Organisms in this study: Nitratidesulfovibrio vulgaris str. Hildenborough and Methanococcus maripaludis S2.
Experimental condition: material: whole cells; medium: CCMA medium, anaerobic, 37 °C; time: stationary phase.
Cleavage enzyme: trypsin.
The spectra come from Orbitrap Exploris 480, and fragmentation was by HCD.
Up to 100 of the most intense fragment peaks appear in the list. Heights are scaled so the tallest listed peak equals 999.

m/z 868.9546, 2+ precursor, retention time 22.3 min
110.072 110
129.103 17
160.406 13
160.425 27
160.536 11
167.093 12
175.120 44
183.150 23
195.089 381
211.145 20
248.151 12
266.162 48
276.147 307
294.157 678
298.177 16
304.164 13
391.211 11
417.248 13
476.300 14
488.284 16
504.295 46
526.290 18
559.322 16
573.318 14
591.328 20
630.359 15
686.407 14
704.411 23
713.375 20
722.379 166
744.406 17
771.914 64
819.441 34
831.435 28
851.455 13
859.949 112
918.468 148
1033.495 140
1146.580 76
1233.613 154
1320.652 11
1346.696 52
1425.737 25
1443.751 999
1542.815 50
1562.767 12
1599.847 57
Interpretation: HGVPLSIDSSNAAAIER
Match confidence: almost certain, 99%
Chemical formula: C73H121N23O26; Monoisotopic mass: 1735.8853 Da; Precursor error: +5.4 ppm; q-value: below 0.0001; From protein: Methionine synthase (DVU_1585, Q72BP9); Location: 386-402; Protein's organism: Nitratidesulfovibrio vulgaris; Precursor neutral mass: 1735.895 Da; Residues the ladder does not order: none
Labelled peaks: {"1443.751": "y14", "294.157": "b3", "195.089": "b2", "276.147": "b3-H2O", "722.379": "y14++", "1233.613": "y12", "918.468": "y9", "1033.495": "y10", "859.949": "p-H2O++", "110.072": "Imm-H", "1146.580": "y11", "771.914": "y15++", "1599.847": "y16", "1346.696": "y13", "1542.815": "y15", "266.162": "a3", "504.295": "b5", "175.120": "y1", "819.441": "b8", "831.435": "y8", "1425.737": "y14-H2O", "183.150": "PL-CO internal", "704.411": "b7", "713.375": "y14-H2O++", "591.328": "b6", "211.145": "PL internal", "526.290": "PLSID internal", "744.406": "y7", "488.284": "y4", "298.177": "PLS internal", "559.322": "y5", "630.359": "y6", "686.407": "b7-H2O", "476.300": "a5", "573.318": "b6-H2O", "304.164": "y2", "417.248": "y3", "167.093": "a2", "391.211": "b4", "1320.652": "b14"}